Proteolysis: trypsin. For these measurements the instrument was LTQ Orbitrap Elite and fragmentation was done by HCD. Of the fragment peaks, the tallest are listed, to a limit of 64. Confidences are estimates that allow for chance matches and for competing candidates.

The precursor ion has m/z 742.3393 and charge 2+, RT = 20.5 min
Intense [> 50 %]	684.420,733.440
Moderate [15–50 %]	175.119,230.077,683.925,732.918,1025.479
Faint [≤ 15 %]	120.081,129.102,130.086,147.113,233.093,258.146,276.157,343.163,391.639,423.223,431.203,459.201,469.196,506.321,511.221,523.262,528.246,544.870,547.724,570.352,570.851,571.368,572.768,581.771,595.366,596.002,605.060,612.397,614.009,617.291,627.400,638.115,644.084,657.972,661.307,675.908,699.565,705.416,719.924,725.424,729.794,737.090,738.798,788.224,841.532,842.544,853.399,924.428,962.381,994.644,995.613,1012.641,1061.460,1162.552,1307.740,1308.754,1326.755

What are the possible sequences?
YSAHTASDEVFEK
Estimated probability: 99%
Runners-up: none in contention

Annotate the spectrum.
imm F (120.081), y1-H2O (129.102), y1-NH3 (130.086), y1 (147.113), b2-H2O (233.093), y2-H2O (258.146), y2 (276.157), y3 (423.223), a4 (431.203), b4 (459.201), y10-H2O²⁺ (572.768), y10²⁺ (581.771), y11²⁺ (617.291), y7 (853.399), y8 (924.428), b9 (962.381), y9 (1025.479), b10 (1061.460), y10 (1162.552)